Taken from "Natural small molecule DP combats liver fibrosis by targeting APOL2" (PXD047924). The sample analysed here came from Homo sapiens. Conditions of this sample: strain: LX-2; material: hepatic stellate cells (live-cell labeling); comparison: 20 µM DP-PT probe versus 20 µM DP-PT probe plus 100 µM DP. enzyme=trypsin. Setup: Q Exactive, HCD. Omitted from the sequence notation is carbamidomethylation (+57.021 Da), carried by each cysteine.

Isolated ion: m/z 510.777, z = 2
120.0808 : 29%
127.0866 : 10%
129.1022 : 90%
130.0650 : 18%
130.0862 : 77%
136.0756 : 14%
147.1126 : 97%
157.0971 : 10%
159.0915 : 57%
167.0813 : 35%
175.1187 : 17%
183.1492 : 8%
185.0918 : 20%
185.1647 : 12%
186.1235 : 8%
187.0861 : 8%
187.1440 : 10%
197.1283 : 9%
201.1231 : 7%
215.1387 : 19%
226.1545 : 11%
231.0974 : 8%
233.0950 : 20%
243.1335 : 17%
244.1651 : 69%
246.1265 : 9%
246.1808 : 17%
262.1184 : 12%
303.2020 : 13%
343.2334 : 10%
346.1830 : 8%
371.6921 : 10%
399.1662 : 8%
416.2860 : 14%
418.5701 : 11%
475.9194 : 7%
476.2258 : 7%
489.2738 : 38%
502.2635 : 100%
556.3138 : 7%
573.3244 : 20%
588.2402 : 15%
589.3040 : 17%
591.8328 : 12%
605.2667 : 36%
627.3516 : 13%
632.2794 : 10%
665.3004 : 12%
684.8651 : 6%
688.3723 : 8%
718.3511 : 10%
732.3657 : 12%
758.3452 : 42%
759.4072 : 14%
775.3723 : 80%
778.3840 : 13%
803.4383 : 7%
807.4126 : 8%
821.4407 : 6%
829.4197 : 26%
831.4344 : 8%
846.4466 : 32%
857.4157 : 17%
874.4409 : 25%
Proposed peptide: [+43.0058]-RFEELGVK
Confidence: 0.90
Mods: carbamylation on the N-terminus
Elemental formula: C45H73N13O14
Calculated mass: 1019.5400 Da
Share of listed intensity explained: 54%
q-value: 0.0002
Organism: Homo sapiens
Fragment matches:
- Imm-F, 120.08
- y1-H2O, 129.10
- y1-NH3, 130.09
- y1, 147.11
- int GV, 157.10
- int EL-CO, 215.14
- int EL, 243.13
- y2, 246.18
- y3, 303.20
- y4, 416.29
- b3, 476.23
- precursor-NH3++, 502.26
- b4-NH3, 588.24
- b4, 605.27
- b5, 718.35
- b6-NH3, 758.35
- b6, 775.37
- y7, 821.44
- a7, 846.45
- b7-NH3, 857.42
- b7, 874.44